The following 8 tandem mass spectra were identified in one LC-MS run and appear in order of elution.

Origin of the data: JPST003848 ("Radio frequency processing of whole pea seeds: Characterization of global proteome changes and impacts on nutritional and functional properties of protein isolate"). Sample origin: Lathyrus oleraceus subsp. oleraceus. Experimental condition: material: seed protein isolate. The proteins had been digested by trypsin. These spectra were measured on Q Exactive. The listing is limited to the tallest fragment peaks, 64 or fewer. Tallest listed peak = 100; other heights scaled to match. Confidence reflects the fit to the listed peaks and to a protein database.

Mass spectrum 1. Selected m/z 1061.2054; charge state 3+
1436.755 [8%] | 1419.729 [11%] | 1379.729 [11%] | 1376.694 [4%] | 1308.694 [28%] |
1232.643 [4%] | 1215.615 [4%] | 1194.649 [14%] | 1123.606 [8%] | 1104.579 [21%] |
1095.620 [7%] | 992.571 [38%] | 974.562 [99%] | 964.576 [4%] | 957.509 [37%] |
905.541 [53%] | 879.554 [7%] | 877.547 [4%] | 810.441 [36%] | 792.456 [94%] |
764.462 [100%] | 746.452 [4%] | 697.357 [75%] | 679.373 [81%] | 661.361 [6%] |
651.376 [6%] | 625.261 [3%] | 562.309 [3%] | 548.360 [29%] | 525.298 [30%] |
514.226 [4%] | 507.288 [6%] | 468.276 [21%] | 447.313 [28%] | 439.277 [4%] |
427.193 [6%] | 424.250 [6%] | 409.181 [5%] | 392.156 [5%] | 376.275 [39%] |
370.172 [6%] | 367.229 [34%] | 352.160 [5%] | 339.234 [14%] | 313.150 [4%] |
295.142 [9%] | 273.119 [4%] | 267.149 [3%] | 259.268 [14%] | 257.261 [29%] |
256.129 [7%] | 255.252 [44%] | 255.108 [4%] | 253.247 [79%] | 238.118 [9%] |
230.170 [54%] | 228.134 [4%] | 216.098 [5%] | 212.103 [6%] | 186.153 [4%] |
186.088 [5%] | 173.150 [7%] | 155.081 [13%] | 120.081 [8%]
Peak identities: 376.28 (y1), 447.31 (y2), 548.36 (y3), 697.36 (y4), 810.44 (y5), 957.51 (y6), 1104.58 (y7), 1232.64 (y8), 1376.69 (y10), 367.23 (b1), 468.28 (b2), 525.30 (b3), 679.37 (b5), 792.46 (b6), 905.54 (b7), 992.57 (b8), 1123.61 (b9), 562.31 (b9^2+), 1194.65 (b10), 1308.69 (b11), 1379.73 (b12), 1436.76 (b13), 1215.62 (y8-17), 507.29 (b3-18), 661.36 (b5-18), 974.56 (b8-18), 1419.73 (b13-17), 339.23 (a1), 651.38 (a5), 764.46 (a6), 877.55 (a7), 964.58 (a8), 1095.62 (a9), 155.08 (int GP), 186.09 (int AN), 212.10 (int GPG), 216.10 (int TN), 238.12 (int TGP-18), 255.11 (int GTN-18), 256.13 (int TGP), 267.15 (int FF-28), 273.12 (int GTN), 295.14 (int FF), 313.15 (int TGPG), 370.17 (int PGTN), 427.19 (int PGTNG), 514.23 (int PGTNGS), 120.08 (imm. F), 230.17 (whole tag)
Best candidate: [+229.1629]-HTGPGILSMANAGPGTNGSQFFIC[+45.9877]TAK[+229.1629] (fairly confident, 90%)

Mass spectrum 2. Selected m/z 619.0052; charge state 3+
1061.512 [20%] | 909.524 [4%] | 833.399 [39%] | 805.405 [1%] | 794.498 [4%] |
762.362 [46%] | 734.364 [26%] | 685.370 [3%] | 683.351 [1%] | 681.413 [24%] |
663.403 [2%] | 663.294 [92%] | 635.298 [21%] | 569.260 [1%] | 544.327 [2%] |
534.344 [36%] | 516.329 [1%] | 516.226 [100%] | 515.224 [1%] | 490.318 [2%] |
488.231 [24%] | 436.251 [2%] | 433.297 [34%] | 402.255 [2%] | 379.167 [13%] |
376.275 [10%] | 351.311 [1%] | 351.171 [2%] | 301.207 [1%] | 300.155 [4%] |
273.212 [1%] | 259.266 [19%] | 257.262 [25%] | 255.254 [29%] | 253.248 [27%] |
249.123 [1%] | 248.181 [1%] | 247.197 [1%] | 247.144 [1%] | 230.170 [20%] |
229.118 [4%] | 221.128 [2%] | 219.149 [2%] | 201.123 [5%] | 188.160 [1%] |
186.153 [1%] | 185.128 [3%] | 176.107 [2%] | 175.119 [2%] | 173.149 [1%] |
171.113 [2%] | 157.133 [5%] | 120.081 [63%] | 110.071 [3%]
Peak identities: 376.28 (y1), 433.30 (y2), 534.34 (y3), 681.41 (y4), 794.50 (y5), 909.52 (y6), 379.17 (b1), 516.23 (b2), 663.29 (b3), 762.36 (b4), 833.40 (b5), 1061.51 (b7), 516.33 (y3-18), 663.40 (y4-18), 351.17 (a1), 488.23 (a2), 635.30 (a3), 734.36 (a4), 805.41 (a5), 157.13 (int AI-28), 171.11 (int VA), 185.13 (int AI), 201.12 (int ID-28), 219.15 (int FV-28), 221.13 (int FT-28), 229.12 (int ID), 247.14 (int FV), 249.12 (int FT), 300.16 (int AID), 110.07 (imm. H), 120.08 (imm. F), 230.17 (whole tag)
Best candidate: [+229.1629]-C[+45.9877]HFVAIDIFTGK[+229.1629] (fairly confident, 90%)

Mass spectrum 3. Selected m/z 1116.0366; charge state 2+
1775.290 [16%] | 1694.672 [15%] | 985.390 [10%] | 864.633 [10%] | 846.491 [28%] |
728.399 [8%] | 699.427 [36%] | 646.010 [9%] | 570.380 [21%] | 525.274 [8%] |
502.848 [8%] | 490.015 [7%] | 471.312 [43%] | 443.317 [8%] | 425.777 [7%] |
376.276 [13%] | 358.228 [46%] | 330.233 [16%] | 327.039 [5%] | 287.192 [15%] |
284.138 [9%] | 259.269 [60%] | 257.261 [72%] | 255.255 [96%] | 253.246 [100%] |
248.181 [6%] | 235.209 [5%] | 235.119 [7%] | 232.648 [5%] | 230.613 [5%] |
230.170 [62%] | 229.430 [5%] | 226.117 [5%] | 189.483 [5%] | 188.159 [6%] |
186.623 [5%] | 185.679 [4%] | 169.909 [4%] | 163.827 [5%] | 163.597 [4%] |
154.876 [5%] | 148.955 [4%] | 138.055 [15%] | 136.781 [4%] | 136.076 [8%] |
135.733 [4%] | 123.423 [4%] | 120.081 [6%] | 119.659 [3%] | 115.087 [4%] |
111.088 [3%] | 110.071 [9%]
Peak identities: 376.28 (y1), 525.27 (y2), 287.19 (b1), 358.23 (b2), 471.31 (b3), 570.38 (b4), 699.43 (b5), 846.49 (b6), 330.23 (a2), 443.32 (a3), 110.07 (imm. H), 120.08 (imm. F), 136.08 (imm. Y), 230.17 (whole tag)
Best candidate: [+229.1629]-GALVEFYAPWC[+45.9877]GHC[+45.9877]K[+229.1629] (fairly confident, 90%)

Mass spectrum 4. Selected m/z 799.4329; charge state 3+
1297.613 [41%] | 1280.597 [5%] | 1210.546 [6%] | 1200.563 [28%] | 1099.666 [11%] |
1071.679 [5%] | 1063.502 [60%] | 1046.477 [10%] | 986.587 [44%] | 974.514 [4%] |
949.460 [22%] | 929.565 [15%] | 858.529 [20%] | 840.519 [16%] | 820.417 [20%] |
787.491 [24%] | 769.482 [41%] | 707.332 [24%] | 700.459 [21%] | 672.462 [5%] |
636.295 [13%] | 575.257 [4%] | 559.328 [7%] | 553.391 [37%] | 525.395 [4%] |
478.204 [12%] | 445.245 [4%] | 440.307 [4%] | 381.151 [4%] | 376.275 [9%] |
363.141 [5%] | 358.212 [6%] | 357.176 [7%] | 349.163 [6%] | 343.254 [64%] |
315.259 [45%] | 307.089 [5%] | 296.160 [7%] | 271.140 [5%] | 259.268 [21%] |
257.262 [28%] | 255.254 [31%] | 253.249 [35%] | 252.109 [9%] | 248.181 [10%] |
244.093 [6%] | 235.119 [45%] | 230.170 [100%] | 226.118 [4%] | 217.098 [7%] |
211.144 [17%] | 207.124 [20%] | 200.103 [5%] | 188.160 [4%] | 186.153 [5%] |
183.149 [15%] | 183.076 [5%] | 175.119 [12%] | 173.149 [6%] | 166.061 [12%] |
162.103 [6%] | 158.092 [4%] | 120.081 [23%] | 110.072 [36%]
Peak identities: 175.12 (y1), 636.30 (y5), 707.33 (y6), 820.42 (y7), 949.46 (y8), 1063.50 (y9), 1200.56 (y10), 1297.61 (y11), 343.25 (b1), 440.31 (b2), 553.39 (b3), 700.46 (b4), 787.49 (b5), 858.53 (b6), 929.57 (b7), 986.59 (b8), 1099.67 (b9), 158.09 (y1-17), 307.09 (y2-17), 1046.48 (y9-17), 1280.60 (y11-17), 769.48 (b5-18), 840.52 (b6-18), 315.26 (a1), 525.40 (a3), 672.46 (a4), 1071.68 (a9), 183.15 (int PL-28), 200.10 (int AQ), 207.12 (int PH-28), 211.14 (int PL), 235.12 (int PH), 244.09 (int NE), 252.11 (int HN), 271.14 (int AAQ), 349.16 (int PHN), 357.18 (int NEI), 358.21 (int PLF), 363.14 (int HNE-18), 381.15 (int HNE), 445.25 (int PLFS), 478.20 (int PHNE), 110.07 (imm. H), 120.08 (imm. F), 230.17 (whole tag)
Best candidate: [+229.1629]-IPLFSAAGLPHNEIAAQIC[+45.9877]R (fairly confident, 90%)

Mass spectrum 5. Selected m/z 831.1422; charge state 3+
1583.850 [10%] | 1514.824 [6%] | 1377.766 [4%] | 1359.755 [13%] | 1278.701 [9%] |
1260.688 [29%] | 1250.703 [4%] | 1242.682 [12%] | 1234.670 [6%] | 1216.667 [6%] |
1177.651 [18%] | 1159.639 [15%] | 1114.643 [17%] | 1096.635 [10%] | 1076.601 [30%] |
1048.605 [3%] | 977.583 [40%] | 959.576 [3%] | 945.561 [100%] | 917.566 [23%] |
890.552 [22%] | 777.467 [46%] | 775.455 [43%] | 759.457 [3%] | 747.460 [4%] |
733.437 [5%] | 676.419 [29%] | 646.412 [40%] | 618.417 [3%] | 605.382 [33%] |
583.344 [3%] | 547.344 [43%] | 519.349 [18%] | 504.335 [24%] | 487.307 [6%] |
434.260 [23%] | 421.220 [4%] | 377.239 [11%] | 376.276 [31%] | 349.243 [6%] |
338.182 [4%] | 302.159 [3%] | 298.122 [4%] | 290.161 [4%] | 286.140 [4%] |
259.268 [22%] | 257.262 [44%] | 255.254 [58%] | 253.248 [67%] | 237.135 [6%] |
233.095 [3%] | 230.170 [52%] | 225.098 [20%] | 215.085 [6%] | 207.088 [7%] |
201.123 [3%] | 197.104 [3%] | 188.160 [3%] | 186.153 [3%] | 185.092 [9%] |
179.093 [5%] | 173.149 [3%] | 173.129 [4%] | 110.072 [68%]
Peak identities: 376.28 (y1), 504.34 (y2), 605.38 (y3), 676.42 (y4), 777.47 (y5), 890.55 (y6), 977.58 (y7), 1114.64 (y8), 377.24 (b1), 434.26 (b2), 547.34 (b3), 646.41 (b4), 775.46 (b5), 945.56 (b7), 1076.60 (b8), 1177.65 (b9), 1278.70 (b10), 1377.77 (b11), 1514.82 (b12), 487.31 (y2-17), 759.46 (y5-18), 959.58 (y7-18), 1096.64 (y8-18), 1159.64 (b9-18), 1260.69 (b10-18), 1359.76 (b11-18), 1583.85 (b13-18), 349.24 (a1), 519.35 (a3), 618.42 (a4), 747.46 (a5), 917.57 (a7), 1048.61 (a8), 1250.70 (a10), 173.13 (int TV-28), 197.10 (int HS-28), 201.12 (int TV), 207.09 (int HS-18), 215.09 (int MT-18), 225.10 (int HS), 233.10 (int MT), 237.14 (int VH), 286.14 (int VEG), 338.18 (int TVH), 110.07 (imm. H), 230.17 (whole tag)
Best candidate: (+229.16)-FGIVEGLMTTVHSITATQK(+229.16) (confident, 99%)
Modified residues: a TMT 6/10/11-plex tag on the N-terminus and a TMT 6/10/11-plex tag on K19 | Explained intensity: 78% | Residues whose order the peaks leave open: G6-L7

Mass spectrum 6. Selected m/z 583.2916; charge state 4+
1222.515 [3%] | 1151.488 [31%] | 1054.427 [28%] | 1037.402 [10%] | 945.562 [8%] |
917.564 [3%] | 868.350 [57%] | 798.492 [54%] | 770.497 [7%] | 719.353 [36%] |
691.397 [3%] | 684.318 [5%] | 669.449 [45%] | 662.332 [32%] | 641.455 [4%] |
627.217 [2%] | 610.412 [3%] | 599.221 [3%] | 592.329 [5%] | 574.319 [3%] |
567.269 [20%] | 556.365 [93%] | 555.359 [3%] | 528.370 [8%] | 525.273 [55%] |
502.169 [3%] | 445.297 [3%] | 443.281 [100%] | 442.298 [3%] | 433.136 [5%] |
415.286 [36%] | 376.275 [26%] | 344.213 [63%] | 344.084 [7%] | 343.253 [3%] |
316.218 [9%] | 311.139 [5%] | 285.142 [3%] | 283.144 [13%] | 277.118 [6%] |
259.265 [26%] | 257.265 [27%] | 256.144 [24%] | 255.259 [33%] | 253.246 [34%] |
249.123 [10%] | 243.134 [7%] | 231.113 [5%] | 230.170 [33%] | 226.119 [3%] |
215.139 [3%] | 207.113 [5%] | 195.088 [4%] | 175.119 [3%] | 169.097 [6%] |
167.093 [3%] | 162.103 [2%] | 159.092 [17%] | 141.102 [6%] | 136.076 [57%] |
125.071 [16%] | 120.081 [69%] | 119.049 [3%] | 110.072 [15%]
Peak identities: 376.28 (y1), 525.27 (y2), 662.33 (y3), 719.35 (y4), 868.35 (y5), 1054.43 (y6), 1151.49 (y7), 1222.52 (y8), 344.21 (b1), 443.28 (b2), 556.37 (b3), 669.45 (b4), 798.49 (b5), 945.56 (b6), 1037.40 (y6-17), 316.22 (a1), 415.29 (a2), 528.37 (a3), 641.46 (a4), 770.50 (a5), 917.56 (a6), 141.10 (int AP-28), 167.09 (int GH-28), 169.10 (int AP), 195.09 (int GH), 215.14 (int LE-28), 243.13 (int LE), 249.12 (int EF-28), 277.12 (int EF), 283.14 (int FY-28), 311.14 (int FY), 344.08 (int C[+45.9877]GH), 433.14 (int PWC[+45.9877]), 627.22 (int PWC[+45.9877]GH), 110.07 (imm. H), 120.08 (imm. F), 136.08 (imm. Y), 159.09 (imm. W), 230.17 (whole tag)
Best candidate: [+229.1629]-NVLLEFYAPWC[+45.9877]GHC[+45.9877]K[+229.1629] (fairly confident, 90%)

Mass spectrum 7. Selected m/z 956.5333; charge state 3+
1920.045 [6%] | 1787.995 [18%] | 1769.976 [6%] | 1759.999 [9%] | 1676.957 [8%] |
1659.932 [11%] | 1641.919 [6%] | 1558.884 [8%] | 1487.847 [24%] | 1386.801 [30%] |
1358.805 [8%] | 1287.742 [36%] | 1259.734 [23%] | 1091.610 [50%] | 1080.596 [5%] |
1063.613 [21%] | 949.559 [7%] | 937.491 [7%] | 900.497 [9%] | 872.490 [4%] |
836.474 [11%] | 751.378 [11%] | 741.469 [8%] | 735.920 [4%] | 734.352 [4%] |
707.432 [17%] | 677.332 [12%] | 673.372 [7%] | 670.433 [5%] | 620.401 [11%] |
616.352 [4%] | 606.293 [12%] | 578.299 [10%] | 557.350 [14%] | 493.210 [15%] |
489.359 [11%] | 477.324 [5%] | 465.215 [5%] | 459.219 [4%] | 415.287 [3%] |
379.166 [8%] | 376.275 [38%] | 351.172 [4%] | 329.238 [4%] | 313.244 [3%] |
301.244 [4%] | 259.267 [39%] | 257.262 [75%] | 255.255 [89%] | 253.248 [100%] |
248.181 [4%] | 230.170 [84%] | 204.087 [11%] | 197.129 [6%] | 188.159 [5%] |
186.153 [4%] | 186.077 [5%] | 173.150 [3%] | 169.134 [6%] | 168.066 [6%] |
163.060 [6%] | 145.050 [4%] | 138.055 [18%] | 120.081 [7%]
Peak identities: 376.28 (y1), 489.36 (y2), 620.40 (y3), 707.43 (y4), 836.47 (y5), 949.56 (y6), 1080.60 (y7), 379.17 (b1), 493.21 (b2), 606.29 (b3), 677.33 (b4), 734.35 (b5), 1091.61 (b6), 1287.74 (b8), 1386.80 (b9), 1487.85 (b10), 1558.88 (b11), 1659.93 (b12), 1788.00 (b13), 735.92 (b10-17^2+), 1641.92 (b12-18), 1769.98 (b13-18), 351.17 (a1), 465.22 (a2), 578.30 (a3), 1063.61 (a6), 1259.73 (a8), 1358.81 (a9), 1760.00 (a13), 230.17 (whole tag)
Best candidate: [+229.1629]-C[+45.9877]NLAGK[+229.1629]PVVTATQMLESMIK[+229.1629] (fairly confident, 90%)

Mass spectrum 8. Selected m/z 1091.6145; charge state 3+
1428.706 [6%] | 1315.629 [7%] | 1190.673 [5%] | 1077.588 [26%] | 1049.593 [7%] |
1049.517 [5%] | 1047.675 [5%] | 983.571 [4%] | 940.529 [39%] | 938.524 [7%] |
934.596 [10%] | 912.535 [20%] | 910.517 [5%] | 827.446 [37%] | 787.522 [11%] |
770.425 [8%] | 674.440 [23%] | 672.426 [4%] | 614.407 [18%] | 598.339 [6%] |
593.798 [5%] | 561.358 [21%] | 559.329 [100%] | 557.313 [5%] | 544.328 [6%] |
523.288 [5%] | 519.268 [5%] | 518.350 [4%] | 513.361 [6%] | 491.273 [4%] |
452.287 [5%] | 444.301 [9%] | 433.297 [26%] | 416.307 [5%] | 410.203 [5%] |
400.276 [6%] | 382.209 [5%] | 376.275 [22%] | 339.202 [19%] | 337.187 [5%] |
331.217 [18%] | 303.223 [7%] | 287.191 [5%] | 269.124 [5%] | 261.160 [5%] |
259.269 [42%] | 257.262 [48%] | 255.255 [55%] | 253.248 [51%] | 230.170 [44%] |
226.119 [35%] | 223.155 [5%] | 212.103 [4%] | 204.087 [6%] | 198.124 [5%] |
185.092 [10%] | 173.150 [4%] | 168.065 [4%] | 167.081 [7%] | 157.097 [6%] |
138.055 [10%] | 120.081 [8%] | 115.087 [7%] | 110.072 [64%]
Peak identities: 376.28 (y1), 518.35 (y3), 938.52 (y7), 287.19 (b1), 400.28 (b2), 513.36 (b3), 614.41 (b4), 983.57 (b8), 120.08 (imm. F), 230.17 (whole tag)
Best candidate: (+229.16)-GLITPGQSVLIEPTSGNTGIGLAFMAAAK(+229.16) (fairly confident, 90%)
Modified residues: a TMT 6/10/11-plex tag on the N-terminus and a TMT 6/10/11-plex tag on K29 | Explained intensity: 13% | Residues whose order the peaks leave open: P5-S8, V9-L22, A23-A26